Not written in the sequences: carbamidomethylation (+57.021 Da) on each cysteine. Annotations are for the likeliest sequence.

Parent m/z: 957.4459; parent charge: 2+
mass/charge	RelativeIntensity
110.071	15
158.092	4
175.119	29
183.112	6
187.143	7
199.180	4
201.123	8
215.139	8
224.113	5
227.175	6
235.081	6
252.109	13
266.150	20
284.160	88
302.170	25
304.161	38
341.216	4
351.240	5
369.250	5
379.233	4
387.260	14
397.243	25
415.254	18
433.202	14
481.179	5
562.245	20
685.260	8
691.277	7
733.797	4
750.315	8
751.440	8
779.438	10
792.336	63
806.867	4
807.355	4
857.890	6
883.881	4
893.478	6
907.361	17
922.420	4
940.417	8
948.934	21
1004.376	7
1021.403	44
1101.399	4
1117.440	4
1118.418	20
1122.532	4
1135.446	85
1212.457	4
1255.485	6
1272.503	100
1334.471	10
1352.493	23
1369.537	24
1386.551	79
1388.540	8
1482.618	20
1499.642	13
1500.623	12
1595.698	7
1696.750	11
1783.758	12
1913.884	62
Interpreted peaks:
  110.07 imm(H)
  158.09 y1-17
  175.12 y1
  183.11 b2-18
  187.14 TL-28 internal
  199.18 LL-28 internal
  201.12 b2
  215.14 TL internal
  224.11 NH-28 internal
  227.18 LL internal
  252.11 NH internal
  284.16 b3-18
  302.17 b3
  304.16 y2
  341.22 LLN internal
  387.26 a4
  397.24 b4-18
  415.25 b4
  433.20 y3
  481.18 HNND internal
  562.25 y4
  685.26 y11-17^2+
  691.28 y5
  750.32 y12^2+
  751.44 a7
  779.44 b7
  792.34 y6
  806.87 y13^2+
  893.48 b8
  907.36 y7
  948.93 p-17^2+
  1004.38 y8-17
  1021.40 y8
  1117.44 y9-18
  1118.42 y9-17
  1135.45 y9
  1255.49 y10-17
  1272.50 y10
  1369.54 y11-17
  1386.55 y11
  1482.62 y12-17
  1499.64 y12
  1595.70 y13-17
  1696.75 y14-17
  1783.76 y15-17
  1913.88 p
First choice: LSTLLNHNNDTEEEER 99%
Modified residues: none
Formula: C77H124N24O33
Calculated mass: 1912.8763 Da
Precursor mass error: +0.5 ppm
Matched intensity: 88%
Cleavages seen: 14 of 15
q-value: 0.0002
Measured neutral mass: 1912.877 Da
Order not fixed by the main ion series: L1-S2

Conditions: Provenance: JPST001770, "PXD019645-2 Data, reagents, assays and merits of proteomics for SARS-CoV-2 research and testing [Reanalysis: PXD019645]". Protein cleavage by trypsin. Mass spectrometer used: Orbitrap Fusion Lumos.